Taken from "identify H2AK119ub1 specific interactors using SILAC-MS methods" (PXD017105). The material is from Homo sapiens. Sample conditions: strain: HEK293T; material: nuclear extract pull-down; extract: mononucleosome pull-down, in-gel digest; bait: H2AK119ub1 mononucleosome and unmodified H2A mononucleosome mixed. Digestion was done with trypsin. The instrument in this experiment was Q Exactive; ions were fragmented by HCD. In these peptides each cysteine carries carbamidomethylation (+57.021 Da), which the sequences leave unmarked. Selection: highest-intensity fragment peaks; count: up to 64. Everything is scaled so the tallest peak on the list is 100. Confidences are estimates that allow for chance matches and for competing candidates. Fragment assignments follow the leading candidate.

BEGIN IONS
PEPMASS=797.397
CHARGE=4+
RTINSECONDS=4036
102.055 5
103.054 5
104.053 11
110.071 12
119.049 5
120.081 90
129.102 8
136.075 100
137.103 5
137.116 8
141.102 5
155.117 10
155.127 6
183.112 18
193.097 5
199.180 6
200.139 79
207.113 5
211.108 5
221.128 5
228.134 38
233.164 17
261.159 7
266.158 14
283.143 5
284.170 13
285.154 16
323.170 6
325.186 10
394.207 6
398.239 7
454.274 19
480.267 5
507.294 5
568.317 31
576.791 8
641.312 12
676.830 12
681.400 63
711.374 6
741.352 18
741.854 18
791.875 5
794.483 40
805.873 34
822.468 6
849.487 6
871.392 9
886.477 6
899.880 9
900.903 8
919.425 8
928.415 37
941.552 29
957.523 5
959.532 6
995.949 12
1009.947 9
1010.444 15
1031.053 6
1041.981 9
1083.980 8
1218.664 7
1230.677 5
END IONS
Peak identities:
y1 +K(+8.01)	155.127
y2 +E	284.170
y4 +GI	454.274
y5 +N	568.317
y6 +I	681.400
y7 +I	794.483
y8 +F	941.552
y11 +GGY	1218.664
b2 +NL	228.134
b3 +P	325.186
b19²⁺	1041.981
y1-H2O	137.116
y2-H2O	266.158
b2-NH3	211.108
a2	200.139
internal FI-CO	233.164
internal FI	261.159
internal ING	285.154
internal PPQ	323.170
internal PPQA	394.207
internal IING	398.239
internal PPQAL	507.294
Imm-E	102.055
Imm-M	104.053
Imm-H	110.071
Imm-F	120.081
Imm-Y	136.075
Rank 1: NLPPQALIEHHEEAEEMGGYFIINGIEK(+8.01) - 90%
Molecular formula: C136[13C]6H216N34[15N]2O45S
Calculated monoisotopic mass: 3185.5583 Da
Share of listed intensity explained: 65%
Cleavages seen: 11 of 27
Observed mass: 3185.559 Da
Order not shown by the fragments: N1-L2, P4-M17, G25-I26